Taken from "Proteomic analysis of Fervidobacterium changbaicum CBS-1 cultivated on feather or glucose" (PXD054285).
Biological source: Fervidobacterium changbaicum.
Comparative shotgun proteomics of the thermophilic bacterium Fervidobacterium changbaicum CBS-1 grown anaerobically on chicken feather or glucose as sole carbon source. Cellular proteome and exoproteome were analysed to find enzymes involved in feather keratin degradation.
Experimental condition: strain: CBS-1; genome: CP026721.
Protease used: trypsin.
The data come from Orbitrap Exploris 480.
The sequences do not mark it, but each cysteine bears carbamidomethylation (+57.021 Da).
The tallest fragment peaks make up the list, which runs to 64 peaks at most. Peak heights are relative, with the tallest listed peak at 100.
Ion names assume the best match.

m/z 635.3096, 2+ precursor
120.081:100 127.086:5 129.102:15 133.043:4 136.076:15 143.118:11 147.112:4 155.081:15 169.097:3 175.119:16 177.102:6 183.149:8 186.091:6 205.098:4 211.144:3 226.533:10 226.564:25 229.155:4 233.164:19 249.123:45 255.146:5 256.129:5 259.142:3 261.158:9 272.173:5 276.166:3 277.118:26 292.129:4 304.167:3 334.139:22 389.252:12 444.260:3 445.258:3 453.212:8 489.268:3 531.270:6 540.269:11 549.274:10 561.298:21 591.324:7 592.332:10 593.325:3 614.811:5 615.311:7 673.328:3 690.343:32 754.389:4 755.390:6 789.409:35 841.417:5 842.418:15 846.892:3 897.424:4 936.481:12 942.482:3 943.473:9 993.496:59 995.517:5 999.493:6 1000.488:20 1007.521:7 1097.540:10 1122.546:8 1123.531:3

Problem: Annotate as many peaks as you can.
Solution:
ion	m/z
y1 +R	175.119
y2 +T	276.166
y3 +I	389.252
y5 +GD	561.298
y6 +E	690.343
y7 +V	789.409
y8 +F	936.481
y9 +G	993.496
y10 +E	1122.546
b2 +FE	277.118
b3 +G	334.139
y2-NH3	259.142
a2	249.123
internal-GF-CO	177.102
internal-GF	205.098
internal-GFV	304.167
immonium F	120.081

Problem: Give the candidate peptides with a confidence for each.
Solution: FEGFVEGDITR
Estimated confidence: secure, 99%